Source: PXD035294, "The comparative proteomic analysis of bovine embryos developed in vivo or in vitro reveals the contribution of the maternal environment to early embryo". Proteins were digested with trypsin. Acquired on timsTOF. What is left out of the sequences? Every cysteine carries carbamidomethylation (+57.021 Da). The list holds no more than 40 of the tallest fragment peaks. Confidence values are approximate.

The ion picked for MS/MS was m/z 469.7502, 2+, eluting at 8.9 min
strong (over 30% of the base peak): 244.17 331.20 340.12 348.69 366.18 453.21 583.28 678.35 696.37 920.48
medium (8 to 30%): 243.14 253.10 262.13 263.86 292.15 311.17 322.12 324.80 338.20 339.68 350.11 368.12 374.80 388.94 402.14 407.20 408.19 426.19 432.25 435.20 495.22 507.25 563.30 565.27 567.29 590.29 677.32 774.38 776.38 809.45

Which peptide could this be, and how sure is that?
ELIDHSPK
Probability correct: 99%
Close rivals: n/a

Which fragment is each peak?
{"244.17": "y2 +PK", "331.20": "y3 +S", "583.28": "y5 +DH", "292.15": "y5 2+", "696.37": "y6 +I", "348.69": "y6 2+", "809.45": "y7 +L", "243.14": "b2 +EL", "565.27": "y5-H2O", "678.35": "y6-H2O", "339.68": "y6-H2O 2+", "338.20": "b3-H2O", "590.29": "b5-H2O", "677.32": "b6-H2O", "774.38": "b7-H2O", "340.12": "internal DHS", "366.18": "internal IDH", "453.21": "internal IDHS"}

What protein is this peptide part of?
NADH dehydrogenase [ubiquinone] 1 beta subcomplex subunit 5, mitochondrial (NDUFB5, Q02380), residues 177 to 184.

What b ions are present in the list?
b2.

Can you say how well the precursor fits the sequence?
The calculated m/z equals 469.7507; accordingly, the error equals -1.1 ppm.

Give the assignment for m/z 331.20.
The peak at m/z 331.20 is the ion y3, which here means the last 3 residues (SPK), charge 1+.